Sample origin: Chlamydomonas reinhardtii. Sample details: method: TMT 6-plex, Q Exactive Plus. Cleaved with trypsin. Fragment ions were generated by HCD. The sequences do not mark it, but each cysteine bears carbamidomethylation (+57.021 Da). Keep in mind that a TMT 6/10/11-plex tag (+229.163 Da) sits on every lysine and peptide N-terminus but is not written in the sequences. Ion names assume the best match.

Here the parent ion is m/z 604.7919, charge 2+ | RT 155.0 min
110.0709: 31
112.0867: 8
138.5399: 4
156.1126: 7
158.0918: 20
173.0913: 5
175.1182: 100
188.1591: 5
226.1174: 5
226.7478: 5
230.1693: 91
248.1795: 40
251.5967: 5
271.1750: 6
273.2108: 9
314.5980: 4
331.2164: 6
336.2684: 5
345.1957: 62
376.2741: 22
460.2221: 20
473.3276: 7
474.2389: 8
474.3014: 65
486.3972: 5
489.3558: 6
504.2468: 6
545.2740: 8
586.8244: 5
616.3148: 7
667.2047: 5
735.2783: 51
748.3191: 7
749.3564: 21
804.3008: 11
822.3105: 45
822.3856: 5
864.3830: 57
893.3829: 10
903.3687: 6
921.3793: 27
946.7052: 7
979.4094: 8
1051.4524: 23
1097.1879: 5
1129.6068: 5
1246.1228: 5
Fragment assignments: Imm-R-NH3 = 112.0867, y(1)-NH3 = 158.0918, y(1) = 175.1182, cleaved tag = 230.1693, y(2)-NH3 = 271.1750, b(1) = 345.1957, b(2) = 460.2221, y(4) = 474.3014, b(4) = 735.2783, y(6) = 749.3564, b(5)-H2O = 804.3008, b(5) = 822.3105, y(7) = 864.3830, a(6) = 893.3829, b(6)-H2O = 903.3687, b(6) = 921.3793
Putative peptide: DN(+0.98)CDSVIR
Certainty: 99%
Modifications: deamidation on N2
Theoretical neutral mass: 1207.5706 Da
Intensity explained: 69%
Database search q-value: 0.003
Order taken from the database: C3-D4